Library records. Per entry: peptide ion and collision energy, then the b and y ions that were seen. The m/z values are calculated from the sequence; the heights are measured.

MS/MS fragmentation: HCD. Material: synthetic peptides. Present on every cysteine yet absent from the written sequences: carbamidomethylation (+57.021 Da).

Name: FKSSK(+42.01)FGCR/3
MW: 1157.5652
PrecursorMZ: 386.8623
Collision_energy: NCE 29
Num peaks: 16
175.1190 170 y1
196.5892 20 y3(2+)
270.1234 40 y4(2+)
276.1707 220 b2
310.6738 30 b5(2+)
335.1496 120 y2
355.1761 20 y5(2+)
363.2027 70 b3
392.1711 999 y3
450.2347 40 b4
506.2556 160 y8(2+)
539.2395 829 y4
620.3402 70 b5
709.3450 40 y5
796.3770 50 y6
883.4091 100 y7

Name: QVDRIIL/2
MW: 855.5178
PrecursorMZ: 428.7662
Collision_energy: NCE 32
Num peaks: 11
132.1019 942 y1
228.1343 75 b2
245.1860 264 y2
250.1348 94 b4(2+)
363.2189 471 b6(2+)
499.2623 339 b4
514.3712 170 y4
612.3464 358 b5
629.3981 999 y5
725.4304 151 b6
728.4665 320 y6

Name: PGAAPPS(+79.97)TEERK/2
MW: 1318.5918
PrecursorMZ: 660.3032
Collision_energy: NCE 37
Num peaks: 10
147.1128 30 y1
155.0815 300 b2
226.1186 999 b3
297.1557 559 b4
303.2139 40 y2
394.2085 100 b5
432.2565 90 y3
512.2289 250 y8(2+)
662.3468 60 y5
1023.4507 120 y8

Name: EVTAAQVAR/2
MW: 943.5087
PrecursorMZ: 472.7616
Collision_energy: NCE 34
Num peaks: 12
175.1190 210 y1
229.1183 130 b2
246.1561 130 y2
272.6637 20 y5(2+)
330.1660 30 b3
345.2245 210 y3
358.7061 10 y7(2+)
473.2831 490 y4
544.3202 899 y5
615.3573 529 y6
716.4050 999 y7
815.4734 20 y8

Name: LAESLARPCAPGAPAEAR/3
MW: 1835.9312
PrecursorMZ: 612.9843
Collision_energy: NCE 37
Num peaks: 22
175.1190 300 y1
185.1284 390 b2
246.1561 410 y2
272.1479 50 y5(2+)
314.1711 60 b3
384.7036 60 y8(2+)
446.2358 70 y4
543.2885 290 y5
548.7639 30 y11(2+)
614.3256 50 y6
626.8144 70 y12(2+)
662.3329 340 y13(2+)
671.3471 170 y7
718.8750 240 y14(2+)
741.4254 40 b7
762.3910 839 y15(2+)
768.3999 390 y8
826.9123 999 y16(2+)
839.4370 90 y9
862.4308 559 y17(2+)
1069.5459 20 b10
1096.5204 330 y11

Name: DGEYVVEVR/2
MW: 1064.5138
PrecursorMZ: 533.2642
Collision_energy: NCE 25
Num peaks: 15
173.0557 210 b2
175.1190 60 y1
274.1874 150 y2
301.1870 20 y5(2+)
302.0983 699 b3
382.7187 80 y6(2+)
403.2299 300 y3
465.1616 300 b4
502.2984 999 y4
564.2300 180 b5
601.3668 799 y5
663.2985 40 b6
764.4301 899 y6
792.3410 30 b7
893.4727 50 y7

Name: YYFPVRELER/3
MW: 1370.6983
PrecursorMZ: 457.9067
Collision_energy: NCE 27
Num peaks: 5
175.1190 30 y1
327.1339 70 b2
449.7589 310 y7(2+)
523.2931 999 y8(2+)
604.8248 490 y9(2+)

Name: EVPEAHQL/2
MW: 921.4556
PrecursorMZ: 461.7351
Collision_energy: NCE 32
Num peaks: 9
132.1019 28 y1
229.1183 555 b2
260.1605 125 y2
347.6796 805 y6(2+)
397.2194 319 y3
468.2565 278 y4
597.2991 250 y5
694.3519 999 y6
793.4203 42 y7